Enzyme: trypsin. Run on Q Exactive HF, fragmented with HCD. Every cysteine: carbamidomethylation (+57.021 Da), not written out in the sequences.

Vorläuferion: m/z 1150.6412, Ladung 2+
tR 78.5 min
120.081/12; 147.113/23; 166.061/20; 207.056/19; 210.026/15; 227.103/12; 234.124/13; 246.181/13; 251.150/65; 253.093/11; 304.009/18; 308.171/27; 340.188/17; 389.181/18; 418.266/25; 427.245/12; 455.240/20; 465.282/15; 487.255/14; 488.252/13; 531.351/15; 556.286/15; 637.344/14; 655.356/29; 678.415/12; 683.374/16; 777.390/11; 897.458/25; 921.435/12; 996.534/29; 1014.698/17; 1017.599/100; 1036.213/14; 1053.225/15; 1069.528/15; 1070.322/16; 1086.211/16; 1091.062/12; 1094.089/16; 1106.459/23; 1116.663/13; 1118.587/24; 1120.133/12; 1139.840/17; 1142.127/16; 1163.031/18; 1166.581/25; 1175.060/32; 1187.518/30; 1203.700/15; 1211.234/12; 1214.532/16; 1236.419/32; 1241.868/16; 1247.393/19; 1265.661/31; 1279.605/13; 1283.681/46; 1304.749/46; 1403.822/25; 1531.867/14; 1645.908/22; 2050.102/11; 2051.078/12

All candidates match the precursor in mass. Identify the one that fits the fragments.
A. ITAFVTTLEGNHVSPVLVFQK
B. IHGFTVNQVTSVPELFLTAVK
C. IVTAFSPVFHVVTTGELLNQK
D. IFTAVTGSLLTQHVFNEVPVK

B. Matched b and y ions per candidate: 2 for A, 22 for B, 2 for C and 3 for D.

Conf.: very strong, 99%
Peak assignments: 120.08 -> imm F | 147.11 -> y1 | 227.10 -> int PE | 246.18 -> y2 | 251.15 -> b2 | 308.17 -> b3 | 340.19 -> int PEL | 418.27 -> y4 | 427.25 -> a4 | 455.24 -> b4 | 487.26 -> int PELF | 531.35 -> y5 | 556.29 -> b5 | 637.34 -> b6-H2O | 655.36 -> b6 | 678.42 -> y6 | 897.46 -> b8 | 996.53 -> b9 | 1017.60 -> y9 | 1094.09 -> y20++ | 1116.66 -> y10 | 1142.13 -> prec-NH3++ | 1166.58 -> b11-H2O | 1203.70 -> y11 | 1265.66 -> b12-H2O | 1283.68 -> b12 | 1304.75 -> y12 | 1403.82 -> y13 | 1531.87 -> y14 | 1645.91 -> y15 | 2050.10 -> y19